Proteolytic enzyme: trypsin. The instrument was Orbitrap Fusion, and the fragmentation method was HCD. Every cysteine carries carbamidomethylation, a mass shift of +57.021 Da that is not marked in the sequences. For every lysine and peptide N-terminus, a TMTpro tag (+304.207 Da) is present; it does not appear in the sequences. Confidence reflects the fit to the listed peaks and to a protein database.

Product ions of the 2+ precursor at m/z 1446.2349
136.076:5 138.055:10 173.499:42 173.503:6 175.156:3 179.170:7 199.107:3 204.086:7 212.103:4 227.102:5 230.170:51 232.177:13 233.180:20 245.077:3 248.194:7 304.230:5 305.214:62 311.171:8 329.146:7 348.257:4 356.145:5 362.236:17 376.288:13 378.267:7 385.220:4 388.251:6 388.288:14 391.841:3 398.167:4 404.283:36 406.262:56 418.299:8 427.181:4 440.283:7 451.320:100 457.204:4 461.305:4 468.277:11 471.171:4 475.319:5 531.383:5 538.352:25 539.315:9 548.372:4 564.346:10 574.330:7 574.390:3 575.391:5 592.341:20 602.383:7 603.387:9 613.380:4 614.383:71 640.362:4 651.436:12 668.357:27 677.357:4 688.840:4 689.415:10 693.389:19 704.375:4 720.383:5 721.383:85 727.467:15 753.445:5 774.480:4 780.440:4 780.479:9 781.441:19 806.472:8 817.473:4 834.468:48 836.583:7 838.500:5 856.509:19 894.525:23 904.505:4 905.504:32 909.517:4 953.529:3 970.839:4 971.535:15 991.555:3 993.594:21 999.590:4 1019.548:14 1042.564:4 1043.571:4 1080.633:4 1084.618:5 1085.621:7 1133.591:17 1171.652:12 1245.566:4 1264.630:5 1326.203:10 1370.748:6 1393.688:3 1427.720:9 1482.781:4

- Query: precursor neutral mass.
  By the relation M = (m/z − 1.00728) × 2, M is 2890.455 Da.

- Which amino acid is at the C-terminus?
  Lysine, K.

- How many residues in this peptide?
  The peptide has 19 residues.

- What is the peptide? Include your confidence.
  {"TWELANNMQEAQSIDEIYK": 0.99}

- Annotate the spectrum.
  immonium Y: 136.08
internal DE: 245.08
whole tag: 305.21
internal QEA: 329.15
a1: 378.27
b1: 406.26
y1: 451.32
internal QEAQ: 457.20
a2: 564.35
b2-H2O: 574.33
b2: 592.34
y2: 614.38
a3: 693.39
b3: 721.38
y3: 727.47
a4: 806.47
b4: 834.47
y4-H2O: 838.50
y4: 856.51
b5: 905.50
y5-H2O: 953.53
y5: 971.54
a6: 991.56
b6: 1019.55
y6: 1084.62
y6 isotope: 1085.62
b7: 1133.59
y7: 1171.65
b8: 1264.63
y9: 1370.75

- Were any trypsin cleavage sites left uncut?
  Missed sites: 0.

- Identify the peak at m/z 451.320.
  m/z 451.320 corresponds to y1, i.e. the last residue (K), charge 1+.

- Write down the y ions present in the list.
  y1, y2, y3, y4, y5, y6, y7 and y9.

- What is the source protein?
  COP9 signalosome complex subunit 5 (Cops5, F7EUU4), residues 67 to 85.